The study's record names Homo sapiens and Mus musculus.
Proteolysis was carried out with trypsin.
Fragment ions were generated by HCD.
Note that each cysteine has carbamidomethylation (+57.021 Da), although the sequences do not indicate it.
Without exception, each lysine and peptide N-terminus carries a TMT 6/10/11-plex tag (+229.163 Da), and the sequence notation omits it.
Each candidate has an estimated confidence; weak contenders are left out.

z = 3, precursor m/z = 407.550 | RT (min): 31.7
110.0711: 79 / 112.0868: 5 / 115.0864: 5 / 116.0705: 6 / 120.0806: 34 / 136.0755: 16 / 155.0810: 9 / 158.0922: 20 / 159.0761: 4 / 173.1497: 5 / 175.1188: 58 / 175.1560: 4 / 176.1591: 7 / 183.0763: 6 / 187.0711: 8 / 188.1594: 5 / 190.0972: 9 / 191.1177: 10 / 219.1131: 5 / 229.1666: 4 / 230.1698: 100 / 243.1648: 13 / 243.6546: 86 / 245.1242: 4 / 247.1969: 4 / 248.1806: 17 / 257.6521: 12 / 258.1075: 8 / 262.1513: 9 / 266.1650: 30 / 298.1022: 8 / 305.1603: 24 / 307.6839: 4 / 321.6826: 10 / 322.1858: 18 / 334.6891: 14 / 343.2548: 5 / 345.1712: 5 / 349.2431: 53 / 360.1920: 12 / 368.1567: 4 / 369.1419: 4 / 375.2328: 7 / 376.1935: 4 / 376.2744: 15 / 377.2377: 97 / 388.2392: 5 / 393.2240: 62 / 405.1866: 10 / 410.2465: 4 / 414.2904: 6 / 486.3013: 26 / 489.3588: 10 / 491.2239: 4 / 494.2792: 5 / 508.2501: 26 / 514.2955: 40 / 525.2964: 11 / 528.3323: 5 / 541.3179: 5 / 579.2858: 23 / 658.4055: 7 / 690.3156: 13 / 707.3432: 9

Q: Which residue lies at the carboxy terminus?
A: Arginine, symbol R.

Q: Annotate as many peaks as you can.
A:
m/z 110.0711: imm. H
m/z 112.0868: imm. R-NH3
m/z 120.0806: imm. F
m/z 158.0922: y1-NH3
m/z 159.0761: AD-CO internal
m/z 175.1188: y1
m/z 187.0711: AD internal
m/z 191.1177: AF-CO internal
m/z 219.1131: AF internal
m/z 230.1698: cleaved tag
m/z 257.6521: b2²⁺
m/z 258.1075: ADA internal
m/z 305.1603: y2-NH3
m/z 321.6826: b3²⁺
m/z 322.1858: y2
m/z 345.1712: y6-H2O²⁺
m/z 349.2431: a1
m/z 376.1935: y3-NH3
m/z 377.2377: b1
m/z 393.2240: y3
m/z 486.3013: a2
m/z 491.2239: y4-NH3
m/z 508.2501: y4
m/z 514.2955: b2
m/z 579.2858: y5
m/z 690.3156: y6-NH3
m/z 707.3432: y6

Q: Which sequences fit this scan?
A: FHQADAFR
ID confidence: confident

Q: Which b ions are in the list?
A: b1, b2 and b3.

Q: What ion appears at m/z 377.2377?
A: The ion at m/z 377.2377 is b1, corresponding to the first residue (F), charge 1+.

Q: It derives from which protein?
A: Clavesin-1 (CLVS1, Q8IUQ0, Homo sapiens), residues 85 to 92; the same sequence is also encoded elsewhere (other genes: 1).

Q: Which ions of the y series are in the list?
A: y1, y2, y3, y4, y5 and y6.